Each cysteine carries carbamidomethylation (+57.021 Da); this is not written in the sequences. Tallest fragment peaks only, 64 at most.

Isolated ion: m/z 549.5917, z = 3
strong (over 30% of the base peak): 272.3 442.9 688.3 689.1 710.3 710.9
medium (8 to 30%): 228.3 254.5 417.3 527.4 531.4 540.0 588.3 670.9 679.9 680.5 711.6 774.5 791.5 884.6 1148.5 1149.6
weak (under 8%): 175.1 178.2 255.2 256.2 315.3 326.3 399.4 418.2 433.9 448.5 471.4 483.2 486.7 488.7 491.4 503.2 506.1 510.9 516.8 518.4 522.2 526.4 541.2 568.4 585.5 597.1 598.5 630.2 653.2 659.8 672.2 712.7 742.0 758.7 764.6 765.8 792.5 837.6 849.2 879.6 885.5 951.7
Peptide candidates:
#1 VQDEIYNFNHDPR	very high, 99%
Molecular formula: C72H103N21O24; Calculated mass: 1645.7485 Da; Intensity explained: 36%; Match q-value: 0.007; Protein match: ThuA-like domain-containing protein (M408DRAFT_333623, A0A0C3A9B1); Location: 159-171; Organism: Serendipita vermifera; Measured neutral mass: 1645.753 Da; Residues whose order the peaks leave open: D3-E4, Y6-D11
Fragment ions:
175.1: y1
228.3: b2
255.2: y2-17
272.3: y2
315.3: a3
568.4: b5-17
585.5: b5
588.3: y9(2+)
688.3: b11(2+)
710.3: y11(2+)
774.5: y12(2+)

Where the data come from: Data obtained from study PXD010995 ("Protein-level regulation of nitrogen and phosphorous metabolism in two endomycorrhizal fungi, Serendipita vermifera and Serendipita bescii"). The material is from Serendipita vermifera MAFF 305830. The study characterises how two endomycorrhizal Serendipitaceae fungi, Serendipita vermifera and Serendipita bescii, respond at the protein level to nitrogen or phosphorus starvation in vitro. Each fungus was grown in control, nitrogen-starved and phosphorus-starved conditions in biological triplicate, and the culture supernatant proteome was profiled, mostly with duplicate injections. Conditions of this sample: method: 2D LC-MS/MS, LTQ Orbitrap. Proteolytic enzyme: trypsin. Low-resolution MS/MS; allow 0.5 m/z on fragment masses.